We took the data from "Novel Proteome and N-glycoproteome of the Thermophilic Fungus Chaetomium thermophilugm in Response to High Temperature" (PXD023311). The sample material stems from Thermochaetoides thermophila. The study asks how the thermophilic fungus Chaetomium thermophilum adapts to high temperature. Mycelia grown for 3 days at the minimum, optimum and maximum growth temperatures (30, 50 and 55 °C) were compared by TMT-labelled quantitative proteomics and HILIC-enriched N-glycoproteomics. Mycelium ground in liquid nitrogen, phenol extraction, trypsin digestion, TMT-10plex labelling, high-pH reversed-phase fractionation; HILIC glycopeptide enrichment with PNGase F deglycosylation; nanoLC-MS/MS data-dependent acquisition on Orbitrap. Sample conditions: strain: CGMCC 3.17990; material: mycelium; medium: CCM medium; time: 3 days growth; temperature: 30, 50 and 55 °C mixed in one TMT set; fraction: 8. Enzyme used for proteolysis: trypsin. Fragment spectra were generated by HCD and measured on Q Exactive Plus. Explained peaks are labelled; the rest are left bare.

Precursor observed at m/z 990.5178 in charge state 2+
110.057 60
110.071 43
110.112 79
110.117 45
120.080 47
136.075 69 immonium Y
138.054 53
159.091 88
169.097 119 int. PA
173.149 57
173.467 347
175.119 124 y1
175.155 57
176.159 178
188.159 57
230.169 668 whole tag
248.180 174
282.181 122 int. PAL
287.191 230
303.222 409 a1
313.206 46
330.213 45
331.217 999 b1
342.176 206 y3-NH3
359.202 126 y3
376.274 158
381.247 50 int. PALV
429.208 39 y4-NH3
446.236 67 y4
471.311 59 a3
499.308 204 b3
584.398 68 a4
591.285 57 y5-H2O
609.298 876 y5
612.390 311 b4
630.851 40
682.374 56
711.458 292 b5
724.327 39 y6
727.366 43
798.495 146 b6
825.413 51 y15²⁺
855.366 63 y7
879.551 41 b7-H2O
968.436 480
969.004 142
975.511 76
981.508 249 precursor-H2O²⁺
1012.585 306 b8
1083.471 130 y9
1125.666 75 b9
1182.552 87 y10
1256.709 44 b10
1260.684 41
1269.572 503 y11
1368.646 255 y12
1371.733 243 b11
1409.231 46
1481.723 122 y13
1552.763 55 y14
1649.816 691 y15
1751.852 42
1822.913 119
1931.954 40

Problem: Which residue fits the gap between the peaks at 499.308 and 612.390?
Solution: The step is 113.082; leucine or isoleucine (L/I) has residue mass 113.084 and matches it.

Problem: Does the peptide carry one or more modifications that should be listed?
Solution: Yes, namely a TMT 6/10/11-plex tag on the N-terminus.

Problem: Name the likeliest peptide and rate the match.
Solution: (tmt)-TPALVSVDLMDYSPSR (prob. 99%)

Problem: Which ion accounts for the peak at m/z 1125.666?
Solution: Peak at m/z 1125.666, assigned b9: the first 9 residues (TPALVSVDL), charge 1+.

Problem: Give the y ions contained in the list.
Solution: y1, y3, y4, y5, y6, y7, y9, y10, y11, y12, y13, y14 and y15.

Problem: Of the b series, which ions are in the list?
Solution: b1, b3, b4, b5, b6, b8, b9, b10 and b11.